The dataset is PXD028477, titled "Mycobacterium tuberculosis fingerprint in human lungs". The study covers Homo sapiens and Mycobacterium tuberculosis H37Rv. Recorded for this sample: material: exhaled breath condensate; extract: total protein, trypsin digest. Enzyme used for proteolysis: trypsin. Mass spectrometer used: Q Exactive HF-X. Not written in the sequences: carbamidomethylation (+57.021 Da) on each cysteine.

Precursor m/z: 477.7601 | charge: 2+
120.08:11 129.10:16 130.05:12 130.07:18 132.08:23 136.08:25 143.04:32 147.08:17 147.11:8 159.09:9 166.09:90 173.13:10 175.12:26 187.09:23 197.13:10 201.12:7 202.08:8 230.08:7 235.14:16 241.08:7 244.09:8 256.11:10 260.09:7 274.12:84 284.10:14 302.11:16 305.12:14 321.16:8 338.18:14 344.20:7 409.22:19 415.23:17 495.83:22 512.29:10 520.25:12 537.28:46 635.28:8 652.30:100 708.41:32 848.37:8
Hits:
1) VM[Oxidation]PVFAFK [0.90]
Mods: oxidation on M2 | Molecular formula: C47H71N9O10S | Calculated mass: 953.5045 Da | Error: +1.2 ppm | Bond coverage: 3 of 7 | Protein: Cytochrome bc1 complex cytochrome b subunit (qcrB, P9WP37) | Residues: 258-265 | Taxon: Mycobacterium tuberculosis | Observed mass: 953.506 Da | Order not fixed by the main ion series: V1-M2, P3-V4, F5-F7
Assignments: y6 (708.41), y1-H2O (129.10), immonium F (120.08), y4 (512.29), y1 (147.11)